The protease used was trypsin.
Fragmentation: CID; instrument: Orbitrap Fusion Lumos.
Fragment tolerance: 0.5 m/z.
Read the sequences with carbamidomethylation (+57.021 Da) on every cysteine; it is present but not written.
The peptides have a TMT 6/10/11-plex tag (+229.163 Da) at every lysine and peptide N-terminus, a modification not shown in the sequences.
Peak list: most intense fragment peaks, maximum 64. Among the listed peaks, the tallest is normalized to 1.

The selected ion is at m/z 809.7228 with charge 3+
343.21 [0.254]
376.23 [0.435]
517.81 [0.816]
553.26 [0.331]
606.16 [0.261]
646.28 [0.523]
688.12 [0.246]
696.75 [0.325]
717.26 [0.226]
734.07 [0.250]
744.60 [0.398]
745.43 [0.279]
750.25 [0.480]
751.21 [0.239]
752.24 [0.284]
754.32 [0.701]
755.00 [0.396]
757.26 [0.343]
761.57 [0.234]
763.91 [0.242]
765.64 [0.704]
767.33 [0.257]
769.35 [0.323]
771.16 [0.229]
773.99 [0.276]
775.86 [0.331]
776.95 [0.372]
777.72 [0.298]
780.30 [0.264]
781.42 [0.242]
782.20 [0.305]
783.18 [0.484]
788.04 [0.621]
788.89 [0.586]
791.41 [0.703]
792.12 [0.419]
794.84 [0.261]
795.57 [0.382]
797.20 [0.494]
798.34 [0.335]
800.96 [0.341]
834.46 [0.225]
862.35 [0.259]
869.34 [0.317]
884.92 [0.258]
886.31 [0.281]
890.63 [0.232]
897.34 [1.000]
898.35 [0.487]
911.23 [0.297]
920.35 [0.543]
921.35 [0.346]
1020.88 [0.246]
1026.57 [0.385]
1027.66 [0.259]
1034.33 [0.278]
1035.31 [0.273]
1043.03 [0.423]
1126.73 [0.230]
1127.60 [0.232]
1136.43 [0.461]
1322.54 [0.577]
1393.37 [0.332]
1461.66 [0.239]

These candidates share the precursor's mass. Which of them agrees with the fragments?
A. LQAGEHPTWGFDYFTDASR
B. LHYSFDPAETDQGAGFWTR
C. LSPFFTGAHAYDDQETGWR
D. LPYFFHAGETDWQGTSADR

Answer: D, LPYFFHAGETDWQGTSADR. How many b and y ions match? 5 for A, 5 for B, 6 for C and 20 for D.

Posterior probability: 99%
Assigned peaks: 606.16 is y6+ | 920.35 is y8+ | 1136.43 is y10+ | 1322.54 is y12+ | 765.64 is y14++ | 1043.03 is y18++ | 343.21 is b1+ | 750.25 is b4+ | 897.34 is b5+ | 517.81 is b6++ | 553.26 is b7++ | 646.28 is b9++ | 696.75 is b10++ | 754.32 is b11++ | 911.23 is b13++ | 717.26 is y7-NH3+ | 751.21 is b4+ isotope | 898.35 is b5+ isotope | 921.35 is y8+ isotope